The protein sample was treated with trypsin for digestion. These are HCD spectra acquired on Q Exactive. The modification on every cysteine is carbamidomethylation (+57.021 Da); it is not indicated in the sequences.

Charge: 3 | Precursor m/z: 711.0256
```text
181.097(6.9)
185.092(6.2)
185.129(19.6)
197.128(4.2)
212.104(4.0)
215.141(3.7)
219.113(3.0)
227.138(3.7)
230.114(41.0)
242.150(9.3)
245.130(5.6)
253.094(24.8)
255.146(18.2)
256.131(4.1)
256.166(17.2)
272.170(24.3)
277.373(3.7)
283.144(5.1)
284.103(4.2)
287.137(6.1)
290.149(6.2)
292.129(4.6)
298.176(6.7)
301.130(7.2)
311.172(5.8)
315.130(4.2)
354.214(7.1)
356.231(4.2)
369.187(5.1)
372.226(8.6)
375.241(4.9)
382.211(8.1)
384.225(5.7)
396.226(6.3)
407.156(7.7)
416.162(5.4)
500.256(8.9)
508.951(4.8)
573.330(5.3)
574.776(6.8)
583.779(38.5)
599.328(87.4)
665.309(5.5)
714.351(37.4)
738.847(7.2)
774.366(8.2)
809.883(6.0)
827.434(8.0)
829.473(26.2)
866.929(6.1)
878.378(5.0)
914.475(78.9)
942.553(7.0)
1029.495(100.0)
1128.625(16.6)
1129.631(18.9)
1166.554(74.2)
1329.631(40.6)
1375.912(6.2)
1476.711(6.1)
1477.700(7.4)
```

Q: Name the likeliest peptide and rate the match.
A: GITGALAAFYHDSLDVNNPR - 0.99

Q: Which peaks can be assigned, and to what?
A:
y9: 1029.495
y5: 599.328
y8: 914.475
y10: 1166.554
int TGA: 230.114
y11: 1329.631
y10^2: 583.779
y6: 714.351
int HD: 253.094
y2: 272.170
int AL: 185.129
y2-NH3: 255.146
int ALA: 256.166
int GAL: 242.150
y4: 500.256
y13^2: 774.366
b5-H2O: 382.211
y7: 827.434
y12^2: 738.847
int YH: 301.130
y10-H2O^2: 574.776
int AAF: 290.149
y14^2: 809.883
b4-H2O: 311.172
y11^2: 665.309
y3-NH3: 369.187
int IT-H2O: 197.128
int NP: 212.104
int IT: 215.141
int AF: 219.113

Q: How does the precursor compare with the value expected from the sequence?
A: The computed m/z is 711.0237; the error is therefore +2.6 ppm.

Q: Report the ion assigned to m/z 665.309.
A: Ion: y11^2. m/z: 665.309. Corresponds to the last 11 residues (YHDSLDVNNPR), charge 2+.